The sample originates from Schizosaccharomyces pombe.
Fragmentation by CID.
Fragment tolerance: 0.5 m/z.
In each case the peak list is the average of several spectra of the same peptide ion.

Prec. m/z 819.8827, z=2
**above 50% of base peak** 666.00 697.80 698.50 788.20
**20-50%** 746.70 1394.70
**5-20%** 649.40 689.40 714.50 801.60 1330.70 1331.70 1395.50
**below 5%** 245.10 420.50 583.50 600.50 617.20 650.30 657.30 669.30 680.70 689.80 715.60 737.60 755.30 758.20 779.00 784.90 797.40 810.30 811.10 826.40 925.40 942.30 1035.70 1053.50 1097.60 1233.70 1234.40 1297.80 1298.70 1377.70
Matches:
  FPPPM(ox)QVENYASSR, probability 0.99
Elemental formula: C72H107N19O23S | Calculated monoisotopic mass: 1637.7508 Da | Matched intensity: 42% | Backbone bonds with an ion: 6 of 13 | Source protein: Probable nucleoporin C890.06 (SPAC890.06, Q9URX8) | Species: Schizosaccharomyces pombe
Marked peaks:
* 420.50 = y4
* 583.50 = y5
* 1297.80 = y11
* 649.40 = y11++
* 1394.70 = y12
* 746.70 = y13++
* 714.50 = b6
* 1035.70 = y9-H2O
* 697.80 = y12++ or y6
* 715.60 = b6 13C
* 1298.70 = y11 13C
* 1395.50 = y12 13C